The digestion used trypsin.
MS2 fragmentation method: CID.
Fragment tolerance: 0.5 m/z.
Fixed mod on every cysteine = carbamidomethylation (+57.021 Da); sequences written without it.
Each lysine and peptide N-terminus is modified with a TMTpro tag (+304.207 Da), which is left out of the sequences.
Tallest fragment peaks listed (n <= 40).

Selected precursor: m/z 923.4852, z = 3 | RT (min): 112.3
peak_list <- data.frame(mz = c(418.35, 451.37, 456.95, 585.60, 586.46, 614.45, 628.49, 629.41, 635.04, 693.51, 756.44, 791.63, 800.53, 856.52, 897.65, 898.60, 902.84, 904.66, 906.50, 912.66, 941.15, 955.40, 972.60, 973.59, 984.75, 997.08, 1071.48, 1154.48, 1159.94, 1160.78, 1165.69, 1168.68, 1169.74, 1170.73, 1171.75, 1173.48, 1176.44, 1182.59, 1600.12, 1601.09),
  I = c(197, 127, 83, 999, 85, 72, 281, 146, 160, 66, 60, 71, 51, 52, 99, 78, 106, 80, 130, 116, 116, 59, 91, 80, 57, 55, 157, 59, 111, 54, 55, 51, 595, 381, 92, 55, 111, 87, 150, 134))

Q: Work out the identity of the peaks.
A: 451.37 is y1 +K | 614.45 is y2 +Y | 912.66 is y5 +PSN | 456.95 is y5^2 | 693.51 is y9^2 | 1071.48 is y16^2 | 1176.44 is y18^2 +PI | 418.35 is b1 +I | 628.49 is b3 +PI | 984.75 is b6 +PCV | 635.04 is b9^2 +NAV | 1159.94 is b18^2 | 585.60 is y7^2 or b8^2 | 1169.74 is y7 or b8 | 629.41 is b3 iso1

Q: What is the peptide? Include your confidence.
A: IPIPCVNAVDSEPCPSNYK (99%)

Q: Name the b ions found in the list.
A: b1, b3, b6, b9 and b18.